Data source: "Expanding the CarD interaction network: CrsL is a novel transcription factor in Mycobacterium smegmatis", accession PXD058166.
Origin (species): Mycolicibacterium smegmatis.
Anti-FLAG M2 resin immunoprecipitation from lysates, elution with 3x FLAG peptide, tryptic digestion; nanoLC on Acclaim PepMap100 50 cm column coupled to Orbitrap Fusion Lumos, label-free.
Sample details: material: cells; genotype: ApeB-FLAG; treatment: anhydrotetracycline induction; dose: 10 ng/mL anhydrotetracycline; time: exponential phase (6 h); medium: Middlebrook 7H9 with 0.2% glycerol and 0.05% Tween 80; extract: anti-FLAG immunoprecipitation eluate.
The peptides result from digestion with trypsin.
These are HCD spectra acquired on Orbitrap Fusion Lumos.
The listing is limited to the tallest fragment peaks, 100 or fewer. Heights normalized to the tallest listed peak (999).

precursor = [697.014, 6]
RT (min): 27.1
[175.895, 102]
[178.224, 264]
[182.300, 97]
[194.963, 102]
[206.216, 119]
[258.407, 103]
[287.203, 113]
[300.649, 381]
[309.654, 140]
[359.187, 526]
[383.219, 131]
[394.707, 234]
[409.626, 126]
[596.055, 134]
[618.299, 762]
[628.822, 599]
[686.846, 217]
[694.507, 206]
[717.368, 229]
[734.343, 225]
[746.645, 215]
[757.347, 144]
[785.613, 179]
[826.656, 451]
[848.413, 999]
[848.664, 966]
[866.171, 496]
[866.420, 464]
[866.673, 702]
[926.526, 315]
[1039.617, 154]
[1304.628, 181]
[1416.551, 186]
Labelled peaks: y9 926.526; y10 +I 1039.617; b6 618.299; b6++ 309.654; b7 +V 717.368; b7++ 359.187; b8++ +A 394.707; b6-H2O++ 300.649
Shortlist:
1) RVAGSM[+15.9949]VASGDM[+15.9949]AHATHPNYPERHEPGHLIEVNAGPVLK 60%
2) something else 40%
Observed mass: 4176.040 Da